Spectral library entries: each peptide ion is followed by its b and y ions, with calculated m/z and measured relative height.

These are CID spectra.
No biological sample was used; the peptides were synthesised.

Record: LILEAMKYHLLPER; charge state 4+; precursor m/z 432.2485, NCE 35
#1 538.301 (100) y13+++
#2 401.214 (47) y3+
#3 227.175 (30) b2+
#4 629.342 (29) y10++
#5 550.302 (27) b9++
#6 419.897 (17) y10+++
#7 606.844 (16) b10++
#8 442.593 (15) b11+++
#9 693.864 (12) y11++
#10 540.339 (10) b5+
#11 517.958 (9) b13+++
#12 514.298 (8) y4+
#13 175.119 (8) y1+
#14 469.302 (7) b4+
#15 201.111 (7) y3++
#16 400.241 (7) b7++
#17 367.204 (6) b9+++
#18 663.386 (5) b11++
#19 314.195 (5) y5++
#20 528.303 (5) y8++
#21 474.944 (5) b12+++
#22 593.824 (4) y9++
#23 462.911 (4) y11+++
#24 304.162 (4) y2+
#25 464.256 (4) y7++
#26 627.382 (3) y5+
#27 257.653 (3) y4++
#28 396.218 (3) y9+++
#29 340.259 (3) b3+
#30 750.406 (2) y12++
#31 382.724 (2) y6++
#32 255.485 (1) y6+++
#33 481.773 (1) b8++
#34 671.380 (1) b6+
#35 764.441 (1) y6+
#36 1099.597 (1) b9+
#37 806.948 (1) y13++
#38 776.434 (1) b13++
#39 927.505 (1) y7+
#40 962.538 (1) b8+

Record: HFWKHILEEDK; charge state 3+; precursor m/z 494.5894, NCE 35
#1 610.814 (100) b9++
#2 442.230 (70) y7++
#3 633.309 (61) y5+
#4 672.851 (56) y10++
#5 599.309 (49) b4+
#6 599.317 (49) y9++
#7 746.393 (43) y6+
#8 285.135 (40) b2+
#9 262.140 (36) y2+
#10 425.230 (35) b6++
#11 668.328 (32) b10++
#12 471.214 (21) b3+
#13 481.772 (18) b7++
#14 546.293 (17) b8++
#15 736.368 (15) b5+
#16 883.452 (14) y7+
#17 373.700 (14) y6++
#18 368.688 (11) b5++
#19 520.225 (11) y4+
#20 391.182 (5) y3+
#21 147.113 (4) y1+
#22 506.277 (4) y8++
#23 849.452 (3) b6+
#24 300.158 (3) b4++
#25 1011.547 (2) y8+
#26 962.536 (1) b7+
#27 317.158 (1) y5++
#28 236.111 (1) b3++
#29 1091.578 (1) b8+
#30 196.095 (1) y3++
#31 143.071 (1) b2++
#32 131.574 (1) y2++

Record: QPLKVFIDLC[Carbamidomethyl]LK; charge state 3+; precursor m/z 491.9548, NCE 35
#1 648.339 (100) y5+
#2 761.423 (44) y6+
#3 381.215 (39) y6++
#4 504.283 (38) y8++
#5 533.312 (27) y4+
#6 324.673 (21) y5++
#7 420.228 (19) y3+
#8 624.873 (17) y10++
#9 454.749 (15) y7++
#10 568.331 (13) y9++
#11 267.159 (6) y4++
#12 357.221 (2) b6++
#13 147.113 (2) y1+
#14 260.197 (2) y2+
#15 673.399 (2) y11++
#16 908.491 (2) y7+
#17 467.298 (2) b4+
#18 607.834 (1) b10++
#19 471.276 (1) b8++
#20 664.376 (1) b11++
#21 413.763 (1) b7++
#22 1007.559 (1) y8+
#23 226.119 (1) b2+
#24 713.434 (1) b6+
#25 234.152 (1) b4++
#26 566.366 (1) b5+
#27 1054.630 (1) b9+
#28 283.687 (1) b5++

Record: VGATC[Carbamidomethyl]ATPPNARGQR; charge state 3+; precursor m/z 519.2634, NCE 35
#1 614.304 (100) y11++
#2 448.246 (86) y8++
#3 534.289 (77) y10++
#4 728.857 (57) y14++
#5 664.828 (54) y12++
#6 498.770 (50) y9++
#7 700.347 (28) y13++
#8 329.182 (8) b4+
#9 489.213 (8) b5+
#10 661.297 (5) b7+
#11 228.134 (5) b3+
#12 691.336 (4) b14++
#13 560.250 (4) b6+
#14 701.380 (3) y6+
#15 157.097 (2) b2+
#16 399.720 (2) y7++
#17 627.306 (1) b13++
#18 294.172 (1) y5++
#19 175.119 (1) y1+
#20 360.199 (1) y3+
#21 587.337 (1) y5+
#22 758.350 (1) b8+
#23 351.194 (1) y6++
#24 303.178 (1) y2+
#25 969.446 (1) b10+
#26 798.433 (1) y7+
#27 895.486 (1) y8+
#28 1040.483 (1) b11+

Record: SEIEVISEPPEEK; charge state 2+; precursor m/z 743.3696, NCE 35
#1 599.304 (100) y5+
#2 815.378 (37) y7+
#3 887.436 (36) b8+
#4 928.462 (26) y8+
#5 671.361 (19) b6+
#6 728.346 (16) y6+
#7 558.277 (14) b5+
#8 1027.531 (7) y9+
#9 758.393 (7) b7+
#10 459.209 (4) b4+
#11 1156.573 (4) y10+
#12 635.332 (3) y11++
#13 502.251 (2) y4+
#14 1210.584 (2) b11+
#15 330.166 (2) b3+
#16 1339.626 (2) b12+
#17 984.488 (1) b9+
#18 276.155 (1) y2+
#19 1269.657 (1) y11+
#20 217.082 (1) b2+
#21 514.269 (1) y9++
#22 405.198 (1) y3+
#23 1081.541 (1) b10+
#24 578.790 (1) y10++
#25 699.854 (1) y12++
#26 408.193 (1) y7++

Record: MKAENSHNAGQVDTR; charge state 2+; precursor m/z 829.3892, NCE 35
#1 1382.612 (100) b13+
#2 276.167 (49) y2+
#3 860.422 (32) y8+
#4 699.821 (28) y13++
#5 997.481 (27) y9+
#6 675.342 (27) y6+
#7 798.356 (24) b7+
#8 746.379 (20) y7+
#9 1198.556 (19) y11+
#10 1084.513 (17) y10+
#11 912.399 (15) b8+
#12 1267.585 (10) b12+
#13 983.436 (10) b9+
#14 1168.516 (9) b11+
#15 1398.636 (7) y13+
#16 763.869 (7) y14++
#17 1327.599 (6) y12+
#18 490.262 (5) y4+
#19 460.222 (4) b4+
#20 391.194 (4) y3+
#21 618.321 (4) y5+
#22 661.297 (4) b6+
#23 1040.458 (4) b10+
#24 599.782 (3) y11++
#25 664.303 (3) y12++
#26 331.180 (3) b3+
#27 1483.659 (2) b14+
#28 574.265 (2) b5+
#29 260.143 (2) b2+
#30 499.244 (2) y9++
#31 542.760 (2) y10++
#32 742.333 (1) b14++
#33 634.296 (1) b12++

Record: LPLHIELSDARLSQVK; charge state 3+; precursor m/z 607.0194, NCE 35
#1 401.251 (100) y7++
#2 748.415 (46) y13++
#3 1018.557 (41) b9+
#4 804.957 (39) y14++
#5 679.886 (31) y12++
#6 679.893 (31) b12++
#7 574.356 (29) y5+
#8 574.371 (29) b5+
#9 623.344 (17) y11++
#10 623.351 (17) b11++
#11 836.973 (16) b15++
#12 558.822 (12) y10++
#13 787.438 (12) b14++
#14 853.483 (10) y15++
#15 461.272 (10) y4+
#16 461.287 (10) b4+
#17 703.414 (5) b6+
#18 502.280 (4) y9++
#19 211.144 (3) b2+
#20 816.498 (3) b7+
#21 801.494 (3) y7+
#22 730.457 (2) y6+
#23 723.409 (2) b13++
#24 324.228 (2) b3+
#25 246.181 (2) y2+
#26 545.301 (2) b10++
#27 452.269 (1) b8++
#28 903.530 (1) b8+
#29 1245.680 (1) y11+
#30 1245.695 (1) b11+
#31 1116.637 (1) y10+
#32 1003.553 (1) y9+
#33 458.764 (1) y8++
#34 916.521 (1) y8+
#35 374.240 (1) y3+
#36 352.211 (1) b6++
#37 1089.594 (1) b10+
#38 1358.764 (1) y12+
#39 1358.779 (1) b12+
#40 1445.811 (1) b13+
#41 408.753 (1) b7++

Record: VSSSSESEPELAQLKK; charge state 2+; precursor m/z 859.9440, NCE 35
#1 926.567 (100) y8+
#2 1142.642 (35) y10+
#3 766.894 (30) y14++
#4 1055.609 (15) y9+
#5 810.410 (14) y15++
#6 587.388 (11) y5+
#7 1271.684 (11) y11+
#8 700.472 (11) y6+
#9 723.378 (10) y13++
#10 793.321 (7) b8+
#11 679.862 (7) y12++
#12 1358.716 (6) y12+
#13 516.350 (5) y4+
#14 1444.680 (4) b14+
#15 388.292 (4) y3+
#16 1445.748 (4) y13+
#17 829.514 (3) y7+
#18 1132.500 (3) b11+
#19 1203.538 (3) b12+
#20 1019.416 (3) b10+
#21 1331.596 (3) b13+
#22 577.246 (2) b6+
#23 1572.775 (2) b15+
#24 664.278 (1) b7+
#25 275.208 (1) y2+
#26 636.346 (1) y11++
#27 1532.780 (1) y14+
#28 786.891 (1) b15++
#29 448.204 (1) b5+
#30 890.374 (1) b9+
#31 361.172 (1) b4+
#32 274.140 (1) b3+
#33 528.308 (1) y9++
#34 1619.812 (1) y15+

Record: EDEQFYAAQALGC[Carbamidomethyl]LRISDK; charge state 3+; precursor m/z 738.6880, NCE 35
#1 783.409 (100) y14++
#2 701.877 (34) y13++
#3 666.359 (28) y12++
#4 920.972 (7) y16++
#5 474.750 (7) y8++
#6 630.840 (7) y11++
#7 566.811 (6) y10++
#8 976.962 (4) b17++
#9 649.246 (4) b5+
#10 531.292 (4) y9++
#11 812.310 (2) b6+
#12 618.357 (2) y5+
#13 446.239 (1) y7++
#14 731.441 (1) y6+
#15 933.446 (1) b16++
#16 1043.007 (1) y18++
#17 502.178 (1) b4+
#18 891.472 (1) y7+
#19 883.347 (1) b7+
#20 374.119 (1) b3+
#21 245.077 (1) b2+
#22 462.256 (1) y4+
#23 954.384 (1) b8+
#24 366.224 (1) y6++
#25 948.493 (1) y8+
#26 1061.577 (1) y9+
#27 1331.710 (1) y12+
#28 262.140 (1) y2+
#29 1132.614 (1) y10+
#30 349.172 (1) y3+
#31 1260.673 (1) y11+
#32 1153.480 (1) b10+
#33 1565.810 (1) y14+